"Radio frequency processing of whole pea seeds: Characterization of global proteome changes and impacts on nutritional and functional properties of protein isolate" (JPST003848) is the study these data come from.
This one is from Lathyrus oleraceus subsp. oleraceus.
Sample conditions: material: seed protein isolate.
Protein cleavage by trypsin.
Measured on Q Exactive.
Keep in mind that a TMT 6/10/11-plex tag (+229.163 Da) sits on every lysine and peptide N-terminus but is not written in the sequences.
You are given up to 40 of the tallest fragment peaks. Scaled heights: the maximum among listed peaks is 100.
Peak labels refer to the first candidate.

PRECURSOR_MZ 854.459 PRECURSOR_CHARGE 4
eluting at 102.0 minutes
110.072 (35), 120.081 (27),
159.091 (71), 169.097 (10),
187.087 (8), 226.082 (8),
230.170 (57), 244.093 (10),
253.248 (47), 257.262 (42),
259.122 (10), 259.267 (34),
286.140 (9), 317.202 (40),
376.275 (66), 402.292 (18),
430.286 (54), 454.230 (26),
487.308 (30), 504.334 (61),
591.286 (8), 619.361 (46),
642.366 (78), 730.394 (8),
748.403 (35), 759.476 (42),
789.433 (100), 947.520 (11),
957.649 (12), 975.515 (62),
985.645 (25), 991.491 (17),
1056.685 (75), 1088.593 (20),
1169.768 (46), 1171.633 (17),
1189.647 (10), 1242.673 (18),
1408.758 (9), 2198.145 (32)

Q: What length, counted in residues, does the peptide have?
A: 26 amino acid residues.

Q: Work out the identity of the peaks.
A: 110.072 (imm H) | 120.081 (imm F) | 159.091 (imm W) | 169.097 (internal-PA) | 226.082 (internal-NE-H2O) | 230.170 (whole tag) | 244.093 (internal-NE) | 286.140 (internal-LGD) | 317.202 (b1+) | 376.275 (y1+) | 402.292 (a2+) | 430.286 (b2+) | 454.230 (internal-PALGD) | 487.308 (y2-NH3+) | 504.334 (y2+) | 619.361 (y3+) | 642.366 (b4+) | 730.394 (y4-H2O+) | 748.403 (y4+) | 789.433 (b5+) | 947.520 (a6+) | 975.515 (b6+) | 991.491 (y6+) | 1088.593 (b7+) | 1171.633 (b8-H2O+) | 1189.647 (b8+) | 1242.673 (b9-H2O+) | 2198.145 (b18+)

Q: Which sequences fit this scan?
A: SIPDFWLTAFLSHPALGDLLNEEDQK
Confidence: 0.99

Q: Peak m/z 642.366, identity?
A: The annotation at m/z 642.366 is b4+, which stands for the first 4 residues (SIPD), charge 1+.

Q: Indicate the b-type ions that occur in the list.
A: b1, b2, b4, b5, b6, b7, b8 and b18.

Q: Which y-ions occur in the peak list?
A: y1, y2, y3, y4 and y6.

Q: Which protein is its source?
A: NAP1- protein 2 (KIW84_055491, A0A9D5AJU2, Pisum sativum), residues 74 to 99.